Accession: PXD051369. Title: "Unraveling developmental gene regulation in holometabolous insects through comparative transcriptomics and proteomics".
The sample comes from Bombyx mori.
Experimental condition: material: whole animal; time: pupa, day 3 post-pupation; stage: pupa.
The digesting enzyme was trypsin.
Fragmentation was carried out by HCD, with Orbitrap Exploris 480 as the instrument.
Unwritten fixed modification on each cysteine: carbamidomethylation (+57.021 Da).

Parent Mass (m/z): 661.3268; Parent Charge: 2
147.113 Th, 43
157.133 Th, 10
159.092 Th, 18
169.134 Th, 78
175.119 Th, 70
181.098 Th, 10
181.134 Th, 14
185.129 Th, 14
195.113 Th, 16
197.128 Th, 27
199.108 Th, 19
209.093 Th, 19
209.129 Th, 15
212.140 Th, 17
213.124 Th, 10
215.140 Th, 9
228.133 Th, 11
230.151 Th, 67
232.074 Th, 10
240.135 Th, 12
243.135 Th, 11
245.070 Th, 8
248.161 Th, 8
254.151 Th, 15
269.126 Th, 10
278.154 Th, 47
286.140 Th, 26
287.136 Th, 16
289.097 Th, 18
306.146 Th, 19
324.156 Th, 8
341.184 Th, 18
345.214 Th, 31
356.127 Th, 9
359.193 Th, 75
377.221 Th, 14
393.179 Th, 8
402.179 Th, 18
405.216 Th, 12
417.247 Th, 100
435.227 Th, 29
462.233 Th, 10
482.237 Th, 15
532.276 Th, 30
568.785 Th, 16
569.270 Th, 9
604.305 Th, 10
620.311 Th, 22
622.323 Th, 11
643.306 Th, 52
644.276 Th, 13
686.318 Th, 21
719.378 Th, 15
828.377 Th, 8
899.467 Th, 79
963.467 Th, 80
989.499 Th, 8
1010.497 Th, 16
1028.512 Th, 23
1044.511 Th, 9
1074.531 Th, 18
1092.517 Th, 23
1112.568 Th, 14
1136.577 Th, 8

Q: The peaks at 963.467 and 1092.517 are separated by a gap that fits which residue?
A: Observed difference: 129.050. Matching residue: glutamate (E). Residue mass: 129.043.

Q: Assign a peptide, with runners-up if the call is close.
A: TKEPM[+15.9949]VNLDMK (0.95)

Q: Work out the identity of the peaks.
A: 147.113 is y1, 278.154 is y2, 393.179 is y3, 620.311 is y5, 719.378 is y6, 963.467 is y8, 482.237 is y8^2, 1092.517 is y9, 230.151 is b2, 359.193 is b3, 1044.511 is b9, 899.467 is y8-CH4SO, 1028.512 is y9-CH4SO, 212.140 is b2-H2O, 213.124 is b2-NH3, 341.184 is b3-H2O, 686.318 is PM[+15.9949]VNLD internal